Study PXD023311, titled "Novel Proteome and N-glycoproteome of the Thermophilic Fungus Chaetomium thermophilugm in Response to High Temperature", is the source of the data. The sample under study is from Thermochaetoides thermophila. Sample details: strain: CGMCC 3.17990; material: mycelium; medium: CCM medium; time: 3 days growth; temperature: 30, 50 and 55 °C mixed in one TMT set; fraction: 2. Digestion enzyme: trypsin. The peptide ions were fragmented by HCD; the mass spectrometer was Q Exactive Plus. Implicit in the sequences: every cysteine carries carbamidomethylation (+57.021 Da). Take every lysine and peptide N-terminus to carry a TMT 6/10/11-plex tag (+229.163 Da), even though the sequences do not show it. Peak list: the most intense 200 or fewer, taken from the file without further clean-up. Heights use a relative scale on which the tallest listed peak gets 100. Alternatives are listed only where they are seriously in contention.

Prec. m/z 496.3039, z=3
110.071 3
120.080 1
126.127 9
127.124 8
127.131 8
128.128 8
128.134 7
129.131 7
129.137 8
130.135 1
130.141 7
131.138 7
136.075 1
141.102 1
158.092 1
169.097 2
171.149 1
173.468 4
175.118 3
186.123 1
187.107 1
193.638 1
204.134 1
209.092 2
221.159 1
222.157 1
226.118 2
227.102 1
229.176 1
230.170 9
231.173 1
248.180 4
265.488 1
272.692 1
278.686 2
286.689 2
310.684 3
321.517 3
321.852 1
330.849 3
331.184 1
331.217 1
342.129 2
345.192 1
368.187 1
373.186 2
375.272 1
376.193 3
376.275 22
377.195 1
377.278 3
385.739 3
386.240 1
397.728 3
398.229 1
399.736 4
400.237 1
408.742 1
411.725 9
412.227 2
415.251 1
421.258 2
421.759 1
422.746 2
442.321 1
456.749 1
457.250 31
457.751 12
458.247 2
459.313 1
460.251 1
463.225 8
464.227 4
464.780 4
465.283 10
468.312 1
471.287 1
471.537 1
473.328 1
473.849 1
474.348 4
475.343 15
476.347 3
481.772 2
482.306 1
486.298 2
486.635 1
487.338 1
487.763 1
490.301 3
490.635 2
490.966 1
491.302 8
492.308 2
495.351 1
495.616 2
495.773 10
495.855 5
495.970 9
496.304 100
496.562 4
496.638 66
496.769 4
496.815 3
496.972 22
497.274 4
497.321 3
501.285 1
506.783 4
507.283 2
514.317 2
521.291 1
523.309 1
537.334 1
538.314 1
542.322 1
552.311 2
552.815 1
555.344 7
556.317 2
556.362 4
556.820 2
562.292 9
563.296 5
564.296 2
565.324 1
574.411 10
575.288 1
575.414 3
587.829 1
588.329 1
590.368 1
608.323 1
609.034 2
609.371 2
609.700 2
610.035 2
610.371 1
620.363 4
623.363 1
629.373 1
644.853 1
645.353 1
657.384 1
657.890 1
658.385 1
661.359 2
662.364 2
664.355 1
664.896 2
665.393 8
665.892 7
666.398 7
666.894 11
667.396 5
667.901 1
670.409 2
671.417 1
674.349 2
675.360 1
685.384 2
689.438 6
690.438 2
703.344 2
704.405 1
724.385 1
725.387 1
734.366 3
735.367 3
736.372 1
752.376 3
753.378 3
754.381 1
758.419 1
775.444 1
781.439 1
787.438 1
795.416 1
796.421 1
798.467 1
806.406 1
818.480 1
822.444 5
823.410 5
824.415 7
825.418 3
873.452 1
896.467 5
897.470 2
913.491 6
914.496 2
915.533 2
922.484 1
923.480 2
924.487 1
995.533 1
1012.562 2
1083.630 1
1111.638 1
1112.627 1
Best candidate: RVSPEDVVK
Certainty: 99%
Could also be: nothing close
Formula: C60[13C]8H117N15[15N]2O19
Mass error: -1.5 ppm
Protein's organism: Chaetomium thermophilum
Neutral mass: 1485.890 Da
Peak assignments:
- reporter ion, 126.127
- reporter ion, 127.124
- reporter ion, 127.131
- reporter ion, 128.128
- reporter ion, 128.134
- reporter ion, 129.131
- reporter ion, 129.137
- reporter ion, 130.135
- reporter ion, 130.141
- reporter ion, 131.138
- b1++, 193.638
- cleaved tag, 230.170
- cleaved tag M+1, 231.173
- b3++, 286.689
- int. PED, 342.129
- y1, 376.275
- y1 M+1, 377.278
- b5++, 399.736
- b5++ M+1, 400.237
- b6++, 457.250
- b6++ M+1, 457.751
- b2-NH3, 468.312
- y2, 475.343
- y2 M+1, 476.347
- p-H2O+++, 490.301
- p-H2O+++ M+1, 490.635
- p-H2O+++ M+2, 490.966
- p+++, 496.304
- p+++ M+1, 496.638
- p+++ M+2, 496.972
- b7++, 506.783
- b7++ M+1, 507.283
- b3-NH3, 555.344
- b8++, 556.317
- b8++ M+1, 556.820
- y3, 574.411
- y3 M+1, 575.414
- y4, 689.438
- y4 M+1, 690.438
- b5-NH3, 781.439
- b5, 798.467
- y5, 818.480
- b6-NH3, 896.467
- b6-NH3 M+1, 897.470
- b6, 913.491
- b6 M+1, 914.496
- y6, 915.533
- b7-NH3, 995.533
- b7, 1012.562
- y8-H2O, 1083.630
- b8, 1111.638
Likely co-fragmented peptide: GQVVGLGAGQQSR (3+, m/z 495.95): y1 175.118, b2 415.251, b3 514.317, y5 575.288, b5 670.409, y7 703.344, y9 873.452